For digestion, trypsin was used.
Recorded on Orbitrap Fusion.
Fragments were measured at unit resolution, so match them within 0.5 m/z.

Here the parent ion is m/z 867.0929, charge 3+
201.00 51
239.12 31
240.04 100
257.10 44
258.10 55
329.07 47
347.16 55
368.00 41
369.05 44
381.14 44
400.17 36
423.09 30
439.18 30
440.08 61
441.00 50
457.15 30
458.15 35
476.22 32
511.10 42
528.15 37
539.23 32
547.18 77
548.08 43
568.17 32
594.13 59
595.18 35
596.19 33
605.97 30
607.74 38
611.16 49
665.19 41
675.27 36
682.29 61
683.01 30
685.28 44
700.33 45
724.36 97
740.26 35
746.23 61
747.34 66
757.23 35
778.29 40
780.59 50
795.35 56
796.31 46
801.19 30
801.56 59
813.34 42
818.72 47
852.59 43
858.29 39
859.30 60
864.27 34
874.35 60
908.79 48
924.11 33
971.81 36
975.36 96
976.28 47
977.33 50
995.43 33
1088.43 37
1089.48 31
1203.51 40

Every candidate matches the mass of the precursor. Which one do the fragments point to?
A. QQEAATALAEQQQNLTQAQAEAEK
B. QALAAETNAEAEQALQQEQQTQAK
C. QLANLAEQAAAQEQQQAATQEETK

Choice A (QQEAATALAEQQQNLTQAQAEAEK). Count of matched b and y ions: 15 for A, 3 for B and 6 for C.

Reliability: 99%
Assignments:
347.16	y3
476.22	y4
547.18	y5
675.27	y6
746.23	y7
874.35	y8
975.36	y9
1088.43	y10
858.29	y15^2
257.10	b2
457.15	b4
528.15	b5
700.33	b7
813.34	b8
976.28	y9+i
1089.48	y10+i